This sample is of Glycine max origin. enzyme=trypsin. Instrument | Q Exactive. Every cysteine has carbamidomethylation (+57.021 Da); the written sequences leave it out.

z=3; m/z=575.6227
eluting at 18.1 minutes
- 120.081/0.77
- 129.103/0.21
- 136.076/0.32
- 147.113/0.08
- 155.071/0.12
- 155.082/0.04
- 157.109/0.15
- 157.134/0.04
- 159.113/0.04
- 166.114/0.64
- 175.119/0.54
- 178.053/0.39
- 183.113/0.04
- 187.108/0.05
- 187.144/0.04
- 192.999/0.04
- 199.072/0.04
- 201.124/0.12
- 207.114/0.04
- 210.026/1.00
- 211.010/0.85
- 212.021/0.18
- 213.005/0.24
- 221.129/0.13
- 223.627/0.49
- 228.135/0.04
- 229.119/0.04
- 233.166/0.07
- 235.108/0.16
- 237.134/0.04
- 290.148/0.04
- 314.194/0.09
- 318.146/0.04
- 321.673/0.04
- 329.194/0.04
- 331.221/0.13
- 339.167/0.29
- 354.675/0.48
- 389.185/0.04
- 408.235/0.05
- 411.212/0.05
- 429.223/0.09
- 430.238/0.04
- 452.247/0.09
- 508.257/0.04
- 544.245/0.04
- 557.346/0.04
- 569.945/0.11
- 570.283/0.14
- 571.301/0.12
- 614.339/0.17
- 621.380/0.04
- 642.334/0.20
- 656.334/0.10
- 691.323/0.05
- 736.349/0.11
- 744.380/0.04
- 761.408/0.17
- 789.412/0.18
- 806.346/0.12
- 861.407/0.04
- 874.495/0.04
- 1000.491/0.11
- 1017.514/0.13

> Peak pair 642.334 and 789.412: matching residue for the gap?
Gap of 147.078 observed, consistent with residue mass 147.068 for phenylalanine (F).

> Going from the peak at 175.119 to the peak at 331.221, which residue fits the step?
The distance between the peaks is 156.102, which fits the residue mass of arginine (R), 156.101.

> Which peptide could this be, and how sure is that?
{"RPPGYAFIDFDDRR": "high"}

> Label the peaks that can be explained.
m/z 120.081: imm F
m/z 136.076: imm Y
m/z 155.082: internal-PG
m/z 157.109: y1-H2O
m/z 166.114: y2^2+
m/z 175.119: y1
m/z 201.124: internal-ID-CO
m/z 207.114: internal-YA-CO
m/z 223.627: y3^2+
m/z 229.119: internal-ID
m/z 235.108: internal-YA
m/z 237.134: b2-NH3
m/z 314.194: y2-NH3
m/z 318.146: internal-PGY
m/z 321.673: b6^2+
m/z 331.221: y2
m/z 354.675: y5^2+
m/z 389.185: internal-PGYA
m/z 408.235: b4
m/z 429.223: y3-NH3
m/z 544.245: y4-NH3
m/z 569.945: p-NH3^3+
m/z 570.283: p-NH3^3+ isotope
m/z 571.301: b5
m/z 614.339: a6
m/z 642.334: b6
m/z 691.323: y5-NH3
m/z 736.349: y12^2+
m/z 761.408: a7
m/z 789.412: b7
m/z 806.346: y6-NH3
m/z 1000.491: b9-NH3
m/z 1017.514: b9

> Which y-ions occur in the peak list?
y1, y2, y3, y5 and y12.

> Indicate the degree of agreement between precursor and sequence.
theoretical_mz=575.6216; error=+1.9 ppm.